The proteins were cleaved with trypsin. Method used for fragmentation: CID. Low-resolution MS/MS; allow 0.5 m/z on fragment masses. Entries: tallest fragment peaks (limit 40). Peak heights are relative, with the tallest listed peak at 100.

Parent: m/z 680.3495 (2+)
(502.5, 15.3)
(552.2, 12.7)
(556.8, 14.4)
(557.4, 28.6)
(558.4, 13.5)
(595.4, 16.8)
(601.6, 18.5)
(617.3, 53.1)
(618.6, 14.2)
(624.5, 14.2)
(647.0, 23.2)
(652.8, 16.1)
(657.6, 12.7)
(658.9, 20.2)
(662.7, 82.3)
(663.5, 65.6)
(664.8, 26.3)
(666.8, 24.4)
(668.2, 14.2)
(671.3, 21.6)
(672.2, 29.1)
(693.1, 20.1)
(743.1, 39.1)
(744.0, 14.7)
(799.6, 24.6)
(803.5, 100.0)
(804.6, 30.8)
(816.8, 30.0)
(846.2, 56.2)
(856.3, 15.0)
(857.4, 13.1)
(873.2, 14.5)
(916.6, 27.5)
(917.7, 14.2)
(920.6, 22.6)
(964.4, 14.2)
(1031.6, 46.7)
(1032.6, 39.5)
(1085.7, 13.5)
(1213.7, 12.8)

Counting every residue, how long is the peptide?
12 residues long.

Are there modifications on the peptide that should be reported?
None to report.

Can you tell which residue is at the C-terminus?
Lysine (K).

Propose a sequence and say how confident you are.
GTAVDIWDNIQK (confidence 0.99)

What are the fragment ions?
502.5 y4; 557.4 b6; 558.4 b6+i; 601.6 y10^2; 617.3 y5; 671.3 precursor-H2O^2; 803.5 y6; 804.6 y6+i; 916.6 y7; 917.7 y7+i; 1031.6 y8; 1085.7 b10; 1213.7 b11

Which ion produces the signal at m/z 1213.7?
The ion at m/z 1213.7 is b11, corresponding to the first 11 residues (GTAVDIWDNIQ), charge 1+.

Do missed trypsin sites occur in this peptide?
No site was missed.